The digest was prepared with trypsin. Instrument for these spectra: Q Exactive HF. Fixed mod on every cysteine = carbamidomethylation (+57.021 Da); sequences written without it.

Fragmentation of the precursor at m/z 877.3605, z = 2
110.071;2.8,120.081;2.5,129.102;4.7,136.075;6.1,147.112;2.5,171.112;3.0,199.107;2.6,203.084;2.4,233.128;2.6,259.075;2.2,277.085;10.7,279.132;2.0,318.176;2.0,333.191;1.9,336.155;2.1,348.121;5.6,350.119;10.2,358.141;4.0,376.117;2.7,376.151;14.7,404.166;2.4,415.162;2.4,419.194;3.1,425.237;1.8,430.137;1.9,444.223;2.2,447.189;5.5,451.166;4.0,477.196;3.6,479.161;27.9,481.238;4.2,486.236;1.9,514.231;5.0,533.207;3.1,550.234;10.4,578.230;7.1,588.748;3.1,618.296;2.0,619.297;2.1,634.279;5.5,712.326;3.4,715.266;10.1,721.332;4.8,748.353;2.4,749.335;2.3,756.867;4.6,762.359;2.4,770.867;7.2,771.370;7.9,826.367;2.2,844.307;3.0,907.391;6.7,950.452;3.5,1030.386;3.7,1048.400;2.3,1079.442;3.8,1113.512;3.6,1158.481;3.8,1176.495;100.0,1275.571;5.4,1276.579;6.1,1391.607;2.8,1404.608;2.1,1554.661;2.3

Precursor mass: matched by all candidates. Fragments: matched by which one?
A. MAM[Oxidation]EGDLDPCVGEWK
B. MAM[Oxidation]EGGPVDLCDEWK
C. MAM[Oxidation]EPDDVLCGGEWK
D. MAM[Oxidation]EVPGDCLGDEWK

Answer: D
For the b and y ions, the match counts are 7 for A, 7 for B, 7 for C and 13 for D.

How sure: high
Fragment ions:
1176.495 → y10
479.161 → b4
376.151 → internal M[Oxidation]EV
277.085 → internal M[Oxidation]E
550.234 → a5
350.119 → b3
578.230 → b5
907.391 → y7
1276.579 → y11 M+1
348.121 → internal AM[Oxidation]E
447.189 → internal AM[Oxidation]EV
634.279 → y5
1275.571 → y11
514.231 → b5-CH4SO
129.102 → y1-H2O
451.166 → a4
358.141 → internal M[Oxidation]EV-H2O
1158.481 → y10-H2O
1079.442 → y9
588.748 → y10++
171.112 → internal LG
147.112 → y1
415.162 → b4-CH4SO
203.084 → b2
259.075 → internal M[Oxidation]E-H2O
444.223 → y3-H2O
1404.608 → y12
430.137 → internal PGDC
333.191 → y2